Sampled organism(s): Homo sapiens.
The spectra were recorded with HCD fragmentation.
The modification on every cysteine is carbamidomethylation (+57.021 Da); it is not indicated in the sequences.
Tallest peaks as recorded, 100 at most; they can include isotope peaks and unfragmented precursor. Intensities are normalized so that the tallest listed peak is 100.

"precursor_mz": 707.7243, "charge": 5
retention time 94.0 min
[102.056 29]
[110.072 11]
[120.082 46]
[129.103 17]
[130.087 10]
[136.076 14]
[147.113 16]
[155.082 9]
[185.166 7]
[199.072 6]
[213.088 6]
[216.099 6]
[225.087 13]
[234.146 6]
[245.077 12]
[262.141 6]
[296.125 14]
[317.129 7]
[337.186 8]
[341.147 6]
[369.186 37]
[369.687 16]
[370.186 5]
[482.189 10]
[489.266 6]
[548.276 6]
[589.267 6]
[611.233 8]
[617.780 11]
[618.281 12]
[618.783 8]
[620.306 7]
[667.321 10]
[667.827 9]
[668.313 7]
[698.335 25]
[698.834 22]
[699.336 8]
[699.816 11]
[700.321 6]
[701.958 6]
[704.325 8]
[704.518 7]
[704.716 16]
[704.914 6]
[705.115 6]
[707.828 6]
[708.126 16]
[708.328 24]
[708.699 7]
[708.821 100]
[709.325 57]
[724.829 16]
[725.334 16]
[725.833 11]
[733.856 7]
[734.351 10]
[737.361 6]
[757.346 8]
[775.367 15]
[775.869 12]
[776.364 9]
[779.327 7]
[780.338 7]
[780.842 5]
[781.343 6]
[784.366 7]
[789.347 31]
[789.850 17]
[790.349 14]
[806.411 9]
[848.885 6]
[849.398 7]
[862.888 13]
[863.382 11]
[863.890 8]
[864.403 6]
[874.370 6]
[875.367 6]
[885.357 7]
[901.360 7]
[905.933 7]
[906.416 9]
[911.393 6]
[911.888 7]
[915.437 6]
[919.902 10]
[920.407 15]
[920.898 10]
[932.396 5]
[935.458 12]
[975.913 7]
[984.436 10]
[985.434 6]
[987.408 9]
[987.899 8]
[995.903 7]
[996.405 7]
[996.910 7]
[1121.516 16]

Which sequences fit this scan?
1) PGGEEVLREQAGGDATENFEDVGHSTDAREM[Oxidation]SK (confidence 0.99)

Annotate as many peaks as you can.
imm(E) (102.056) | imm(H) (110.072) | imm(F) (120.082) | y_1-H2O (129.103) | y_1-NH3 (130.087) | y_1 (147.113) | b_2 (155.082) | y_2 (234.146) | int. ED (245.077) | y_6-CH4SO++ (337.186) | b_4 (341.147) | y_6++ (369.186) | y_6++ 13C (369.687) | y_6++ 13C2 (370.186) | b_10++ (548.276) | y_10++ (589.267) | y_11++ (617.780) | y_11++ 13C (618.281) | y_11++ 13C2 (618.783) | y_12++ (667.321) | y_12++ 13C (667.827) | b_14++ (698.335) | b_14++ 13C (698.834) | b_14++ 13C2 (699.336) | prec-NH3^5 (704.325) | y_13++ (724.829) | y_13++ 13C (725.334) | y_13++ 13C2 (725.833) | b_15++ (733.856) | b_15++ 13C (734.351) | y_6 (737.361) | y_14-CH4SO++ (757.346) | b_16-H2O++ (775.367) | b_16-H2O++ 13C (775.869) | y_14-H2O++ (780.338) | y_14-H2O++ 13C (780.842) | y_14-H2O++ 13C2 (781.343) | b_16++ (784.366) | y_14++ (789.347) | y_14++ 13C (789.850) | y_14++ 13C2 (790.349) | b_17++ (848.885) | y_15++ (862.888) | y_15++ 13C (863.382) | y_15++ 13C2 (863.890) | b_18++ (905.933) | y_16-NH3++ (911.393) | y_16-NH3++ 13C (911.888) | y_16++ (919.902) | y_16++ 13C (920.407) | y_17-NH3++ (975.913) | y_17++ (984.436)